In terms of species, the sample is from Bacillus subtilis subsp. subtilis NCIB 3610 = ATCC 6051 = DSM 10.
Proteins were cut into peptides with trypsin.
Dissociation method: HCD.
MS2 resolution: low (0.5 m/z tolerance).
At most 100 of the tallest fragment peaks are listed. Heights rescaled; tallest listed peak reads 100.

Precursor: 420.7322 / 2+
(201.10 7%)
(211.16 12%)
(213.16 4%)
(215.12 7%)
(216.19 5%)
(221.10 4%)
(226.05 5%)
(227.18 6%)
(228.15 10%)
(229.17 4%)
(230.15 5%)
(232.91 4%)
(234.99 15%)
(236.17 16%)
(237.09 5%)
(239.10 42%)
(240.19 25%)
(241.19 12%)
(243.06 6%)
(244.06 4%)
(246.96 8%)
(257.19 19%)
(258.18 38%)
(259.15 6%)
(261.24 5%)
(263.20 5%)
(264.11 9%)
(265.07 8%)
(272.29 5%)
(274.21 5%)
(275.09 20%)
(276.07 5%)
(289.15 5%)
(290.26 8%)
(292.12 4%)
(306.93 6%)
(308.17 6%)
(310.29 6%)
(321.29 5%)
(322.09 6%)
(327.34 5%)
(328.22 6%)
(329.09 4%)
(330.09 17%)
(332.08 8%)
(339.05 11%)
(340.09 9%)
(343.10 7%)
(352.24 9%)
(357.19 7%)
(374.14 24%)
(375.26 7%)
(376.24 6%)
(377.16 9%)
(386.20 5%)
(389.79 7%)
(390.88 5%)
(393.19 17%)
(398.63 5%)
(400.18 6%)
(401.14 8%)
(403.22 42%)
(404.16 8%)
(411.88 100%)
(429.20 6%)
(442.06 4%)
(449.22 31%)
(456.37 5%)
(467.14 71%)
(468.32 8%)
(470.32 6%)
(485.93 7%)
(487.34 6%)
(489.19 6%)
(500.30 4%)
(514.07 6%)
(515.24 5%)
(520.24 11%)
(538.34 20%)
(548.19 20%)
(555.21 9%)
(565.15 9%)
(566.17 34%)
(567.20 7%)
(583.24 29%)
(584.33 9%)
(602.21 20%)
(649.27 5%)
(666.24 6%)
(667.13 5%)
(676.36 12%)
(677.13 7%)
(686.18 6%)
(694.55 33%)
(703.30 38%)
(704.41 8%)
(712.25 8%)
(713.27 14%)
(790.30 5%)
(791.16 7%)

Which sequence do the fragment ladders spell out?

Neutral precursor mass: 839.450 Da, from m/z 420.7322 at charge 2+.

y ladder (C-terminus first), start = water + proton (19.018):
y2 275.09: +256.07 = perhaps K/Q + K/Q
y3 374.14: +99.05 = V
y4 489.19: +115.05 = D
y5 602.21: +113.02 = L/I
y6 703.30: +101.09 = T
Last y ion to MH+: 137.16 = H

b ions in order from the N-terminus, measured from a proton (1.007):
b2 239.10: +238.09 = a gap that could be H + T
b4 467.14: +228.04 = a gap that could be D + L/I, or E + V, or M + P, or N + N
b5 566.17: +99.03 = V
From the last b ion to the whole peptide (MH+, less water): 256.28 = perhaps K/Q + K/Q

From these steps alone: HTLDV<gap 256.07>. Any L could be I.

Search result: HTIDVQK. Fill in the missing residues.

QK accounts for the 256.07 gap (calc. 256.154).
Total: 839.450 Da calculated, 839.450 Da from the precursor.

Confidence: very strong, 99%
Ion assignments: a2 at 211.16, b2-H2O at 221.10, b2 at 239.10, y2 at 275.09, b3 or y6^2+ at 352.24, y3 at 374.14, y3 isotope at 375.26, precursor-H2O^2+ at 411.88, b4-H2O at 449.22, b4 at 467.14, b4 isotope at 468.32, y4 at 489.19, b5-H2O at 548.19, b5 at 566.17, b5 isotope at 567.20, y5 at 602.21, b6-H2O at 676.36, y6 at 703.30, y6 isotope at 704.41